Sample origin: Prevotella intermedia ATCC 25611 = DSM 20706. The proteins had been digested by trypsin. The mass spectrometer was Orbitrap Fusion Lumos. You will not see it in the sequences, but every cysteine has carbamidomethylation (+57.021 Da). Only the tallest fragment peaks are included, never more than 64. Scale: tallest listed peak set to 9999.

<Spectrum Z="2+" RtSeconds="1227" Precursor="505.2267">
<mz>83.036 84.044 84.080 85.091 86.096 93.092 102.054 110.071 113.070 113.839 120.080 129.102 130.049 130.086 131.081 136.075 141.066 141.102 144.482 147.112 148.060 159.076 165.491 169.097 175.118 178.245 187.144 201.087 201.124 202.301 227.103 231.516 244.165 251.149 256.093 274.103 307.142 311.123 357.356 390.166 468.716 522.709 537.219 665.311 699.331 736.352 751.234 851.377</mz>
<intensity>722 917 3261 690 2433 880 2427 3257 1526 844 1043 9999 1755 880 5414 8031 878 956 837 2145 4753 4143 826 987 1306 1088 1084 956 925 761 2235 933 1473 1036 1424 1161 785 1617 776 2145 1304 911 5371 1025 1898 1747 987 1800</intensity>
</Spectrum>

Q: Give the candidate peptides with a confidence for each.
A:
1) ASDAKPEYE (0.99)

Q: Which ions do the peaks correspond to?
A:
y1	148.060
y2	311.123
y4	537.219
y5	665.311
y6	736.352
y7	851.377
b2	159.076
b3	274.103
b7	699.331
y1-H2O	130.049
b2-H2O	141.066
b3-H2O	256.093
a2	131.081
int(PE)	227.103
int(PEY)	390.166
immonium E-H2O	84.044
immonium K-NH3	84.080
immonium E	102.054
immonium Y	136.075

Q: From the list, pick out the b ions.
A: b2, b3 and b7.

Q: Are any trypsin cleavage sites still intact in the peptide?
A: No.

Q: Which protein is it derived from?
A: Phage tail protein (CTM62_02710, A0A2D3L582), residues 152 to 160; number of other genes with the same peptide: 8.

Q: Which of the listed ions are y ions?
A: y1, y2, y4, y5, y6 and y7.